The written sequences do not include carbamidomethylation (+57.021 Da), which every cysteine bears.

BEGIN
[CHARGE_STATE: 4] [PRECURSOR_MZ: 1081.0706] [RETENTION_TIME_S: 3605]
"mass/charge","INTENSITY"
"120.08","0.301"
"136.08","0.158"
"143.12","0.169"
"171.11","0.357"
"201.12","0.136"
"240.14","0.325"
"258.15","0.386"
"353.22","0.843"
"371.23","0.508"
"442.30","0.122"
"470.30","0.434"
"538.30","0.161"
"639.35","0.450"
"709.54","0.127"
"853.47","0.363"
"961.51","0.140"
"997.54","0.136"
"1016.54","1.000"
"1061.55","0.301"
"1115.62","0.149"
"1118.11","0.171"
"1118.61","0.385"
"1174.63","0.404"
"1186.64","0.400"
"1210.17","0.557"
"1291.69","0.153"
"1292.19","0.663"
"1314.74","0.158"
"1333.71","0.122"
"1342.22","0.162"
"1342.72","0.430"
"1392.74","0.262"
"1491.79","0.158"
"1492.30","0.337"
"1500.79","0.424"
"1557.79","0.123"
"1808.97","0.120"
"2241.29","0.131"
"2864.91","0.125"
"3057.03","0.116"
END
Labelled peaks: imm F (120.08); imm Y (136.08); a(2) (143.12); b(2) (171.11); internal SL (201.12); b(3)-H2O (240.14); b(3) (258.15); b(4)-H2O (353.22); b(4) (371.23); a(5) (442.30); b(5) (470.30); y(4) (538.30); y(5) (639.35); y(7) (853.47); y(16)++ (961.51); y(8) (1016.54); y(18)++ (1061.55); y(9) (1115.62); y(19)++ (1118.11); y(19)++ isotope (1118.61); y(20)++ (1174.63); y(10) (1186.64); y(21)++ (1210.17); y(22)++ (1291.69); y(11) (1314.74); y(23)-NH3++ (1333.71); y(23)++ (1342.22); y(23)++ isotope (1342.72); y(24)++ (1392.74); y(26)-NH3++ (1491.79); y(26)-NH3++ isotope (1492.30); y(15) (1808.97)
Leading candidate: AVSLVTDSTSTFLSQTTYALIEAITEYTKAVYTLTSLYR
Chance of being right: 0.99
PTMs: none
Calculated mass: 4320.2305 Da
Explained intensity: 85%
Bonds covered: 20 of 38
From protein: Diablo IAP-binding mitochondrial protein (DIABLO, Q9NR28)
Residues: 77-115
Taxon: Homo sapiens
Order taken from the database: A1-V2, T6-Q15, E22-A23, T25-T28, T33-L34, S36-R39

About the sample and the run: Species of origin: Homo sapiens. Cleaved with trypsin. Fragmentation was done with HCD.